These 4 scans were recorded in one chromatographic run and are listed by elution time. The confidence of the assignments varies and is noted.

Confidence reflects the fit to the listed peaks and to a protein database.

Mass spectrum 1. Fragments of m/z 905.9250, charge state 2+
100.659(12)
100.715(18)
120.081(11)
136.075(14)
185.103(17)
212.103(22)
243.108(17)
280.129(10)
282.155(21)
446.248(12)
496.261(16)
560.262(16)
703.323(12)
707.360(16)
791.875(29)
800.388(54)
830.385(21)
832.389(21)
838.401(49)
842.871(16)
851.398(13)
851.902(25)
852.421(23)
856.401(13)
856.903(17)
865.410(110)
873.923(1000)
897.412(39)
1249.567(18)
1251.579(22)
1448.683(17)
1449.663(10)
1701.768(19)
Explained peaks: -
Top hit: unidentified

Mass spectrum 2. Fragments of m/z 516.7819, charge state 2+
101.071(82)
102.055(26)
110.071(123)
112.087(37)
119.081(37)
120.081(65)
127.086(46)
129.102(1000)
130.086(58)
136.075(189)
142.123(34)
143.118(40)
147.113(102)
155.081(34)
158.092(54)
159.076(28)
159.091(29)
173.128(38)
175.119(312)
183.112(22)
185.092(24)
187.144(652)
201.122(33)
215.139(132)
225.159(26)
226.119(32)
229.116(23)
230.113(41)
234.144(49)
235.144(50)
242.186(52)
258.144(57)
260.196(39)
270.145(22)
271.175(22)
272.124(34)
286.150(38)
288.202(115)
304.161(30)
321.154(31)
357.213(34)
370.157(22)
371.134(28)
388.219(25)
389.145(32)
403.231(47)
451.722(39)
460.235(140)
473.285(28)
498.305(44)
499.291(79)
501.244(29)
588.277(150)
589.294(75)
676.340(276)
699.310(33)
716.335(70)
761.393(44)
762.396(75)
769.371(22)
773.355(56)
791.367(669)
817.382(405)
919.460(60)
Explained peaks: 175.119 y1, 304.161 y2, 403.231 y3, 676.340 y5, 791.367 y6, 919.460 y7, 460.235 y7^2+, 242.186 b2, 357.213 b3, 158.092 y1-17, 286.150 y2-18, 773.355 y6-18, 451.722 y7-17^2+, 225.159 b2-17, 371.134 int. DSW-18, 389.145 int. DSW, 102.055 imm(E), 112.087 imm(R-17), 159.091 imm(W)
Top hit: LKDSWVER
Chance of being right: 85%
Explained intensity: 31%; Bonds covered: 6 of 7; Source protein: Lanosterol 14-alpha demethylase (CYP51A1, Q16850); Species: Homo sapiens; Order taken from the database: S4-W5
Probable second peptide in the scan: TITQSYYR (2+, m/z 516.26): 215.139 b2, 501.244 y3, 588.277 y4, 716.335 y5, 817.382 y6

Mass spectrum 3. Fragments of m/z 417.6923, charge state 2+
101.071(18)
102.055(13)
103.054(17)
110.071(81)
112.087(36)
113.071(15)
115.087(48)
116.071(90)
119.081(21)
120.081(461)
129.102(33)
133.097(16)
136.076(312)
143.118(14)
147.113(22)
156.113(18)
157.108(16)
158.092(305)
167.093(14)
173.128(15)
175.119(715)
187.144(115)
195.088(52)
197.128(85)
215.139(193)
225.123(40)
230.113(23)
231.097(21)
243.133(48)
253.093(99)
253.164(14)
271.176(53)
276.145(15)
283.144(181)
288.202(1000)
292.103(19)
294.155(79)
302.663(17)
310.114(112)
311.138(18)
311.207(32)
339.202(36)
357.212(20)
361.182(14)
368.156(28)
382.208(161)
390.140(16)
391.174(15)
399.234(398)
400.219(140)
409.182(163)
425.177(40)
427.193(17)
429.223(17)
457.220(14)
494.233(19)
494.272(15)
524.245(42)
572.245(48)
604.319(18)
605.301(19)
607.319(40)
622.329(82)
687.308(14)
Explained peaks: 116.071 y1, 231.097 y2, 368.156 y3, 425.177 y4, 524.245 y5, 687.308 y6, 311.138 b2, 283.144 a2, 382.208 a3, 409.182 precursor-17^2+, 294.155 int. VGH, 310.114 int. GHD, 457.220 int. YVGH, 110.071 imm(H), 120.081 imm(F), 136.076 imm(Y)
Top hit: FYVGHDP
Chance of being right: 90%
Explained intensity: 31%; Bonds covered: 6 of 6; Source protein: NADH dehydrogenase [ubiquinone] 1 alpha subcomplex subunit 6 (NDUFA6, P56556); Species: Homo sapiens; Order taken from the database: none

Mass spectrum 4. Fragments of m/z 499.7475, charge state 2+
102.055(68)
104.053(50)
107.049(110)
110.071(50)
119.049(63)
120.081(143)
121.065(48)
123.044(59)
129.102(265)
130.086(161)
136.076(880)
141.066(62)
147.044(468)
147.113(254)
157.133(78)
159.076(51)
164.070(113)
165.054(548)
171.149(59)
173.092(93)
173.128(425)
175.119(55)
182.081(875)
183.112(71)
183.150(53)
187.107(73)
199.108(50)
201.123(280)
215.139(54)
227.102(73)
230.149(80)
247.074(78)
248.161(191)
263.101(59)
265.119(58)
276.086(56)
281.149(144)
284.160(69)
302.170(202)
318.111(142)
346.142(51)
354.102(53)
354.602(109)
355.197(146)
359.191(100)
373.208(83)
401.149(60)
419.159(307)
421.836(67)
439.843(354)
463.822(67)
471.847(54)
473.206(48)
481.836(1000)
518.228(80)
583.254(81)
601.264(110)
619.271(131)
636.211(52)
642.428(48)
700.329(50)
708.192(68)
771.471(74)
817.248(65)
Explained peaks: -
Top hit: no peptide assigned

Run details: Species: Homo sapiens. Recorded for this sample: strain: VCaP; material: prostate cancer cell line. The digest was prepared with trypsin. The peptide ions were fragmented by HCD; the mass spectrometer was Q Exactive Plus.